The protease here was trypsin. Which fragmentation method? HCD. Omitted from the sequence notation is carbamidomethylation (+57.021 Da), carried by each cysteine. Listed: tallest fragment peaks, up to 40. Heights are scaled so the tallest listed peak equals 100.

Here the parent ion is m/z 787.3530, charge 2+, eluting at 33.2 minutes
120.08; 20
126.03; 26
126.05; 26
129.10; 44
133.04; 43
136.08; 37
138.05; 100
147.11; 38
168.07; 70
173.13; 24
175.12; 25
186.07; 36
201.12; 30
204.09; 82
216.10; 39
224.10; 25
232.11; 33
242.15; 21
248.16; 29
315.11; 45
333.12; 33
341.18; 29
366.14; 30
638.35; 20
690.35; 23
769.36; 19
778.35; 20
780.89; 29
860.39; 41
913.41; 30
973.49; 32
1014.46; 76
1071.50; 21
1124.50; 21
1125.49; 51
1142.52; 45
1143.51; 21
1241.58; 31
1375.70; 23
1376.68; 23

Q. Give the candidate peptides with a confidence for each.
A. ATCVQTCDNYLTK, very high, 99%

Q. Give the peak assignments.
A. 1014.46 = y_8 | 1125.49 = y_9-NH3 | 1142.52 = y_9 | 315.11 = b_3-H2O | 129.10 = y_1-H2O | 133.04 = imm(C(cam)) | 147.11 = y_1 | 136.08 = imm(Y) | 333.12 = b_3 | 1241.58 = y_10 | 913.41 = y_7 | 248.16 = y_2 | 1124.50 = y_9-H2O | 778.35 = parent-H2O++ | 638.35 = y_5

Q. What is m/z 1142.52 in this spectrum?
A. The ion observed at m/z 1142.52 is y_9. It represents the last 9 residues (QTCDNYLTK), charge 1+.

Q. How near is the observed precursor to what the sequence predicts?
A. Taking 787.3529 as the calculated m/z, the error equals +0.1 ppm.